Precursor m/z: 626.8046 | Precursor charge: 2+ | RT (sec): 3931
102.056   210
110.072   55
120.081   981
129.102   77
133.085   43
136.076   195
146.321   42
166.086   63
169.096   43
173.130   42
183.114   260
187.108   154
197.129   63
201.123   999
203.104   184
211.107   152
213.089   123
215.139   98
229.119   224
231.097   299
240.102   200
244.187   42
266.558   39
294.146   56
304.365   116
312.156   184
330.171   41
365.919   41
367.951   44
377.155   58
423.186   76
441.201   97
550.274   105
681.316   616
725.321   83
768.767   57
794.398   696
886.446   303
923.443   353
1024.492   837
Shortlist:
* EVTEIMRNNF | 99%
Modified residues: none | Elemental formula: C53H85N15O18S | Monoisotopic mass: 1251.5918 Da | Error: +2.3 ppm | Intensity explained: 74% | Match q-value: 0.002 | Protein match: Vesicle-associated membrane protein 5 (VAMP5, O95183) | Species: Homo sapiens | Observed mass: 1251.595 Da
Explained peaks: a2 = 201.123, immonium F = 120.081, y8 = 1024.492, y6 = 794.398, y5 = 681.316, y7 = 923.443, internal TE = 231.097, b2 = 229.119, a1 = 102.056, b3-18 = 312.156, internal TE-28 = 203.104, b2-18 = 211.107, internal TE-18 = 213.089, y4 = 550.274, b4-18 = 441.201, y1 = 166.086, b3 = 330.171

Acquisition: Organism(s): Homo sapiens. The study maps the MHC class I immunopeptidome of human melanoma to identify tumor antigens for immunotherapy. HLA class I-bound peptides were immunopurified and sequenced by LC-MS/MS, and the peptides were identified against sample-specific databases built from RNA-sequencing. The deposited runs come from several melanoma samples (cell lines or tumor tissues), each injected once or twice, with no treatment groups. These peptides were analyzed without prior protease digestion. Instrument | orbitrap.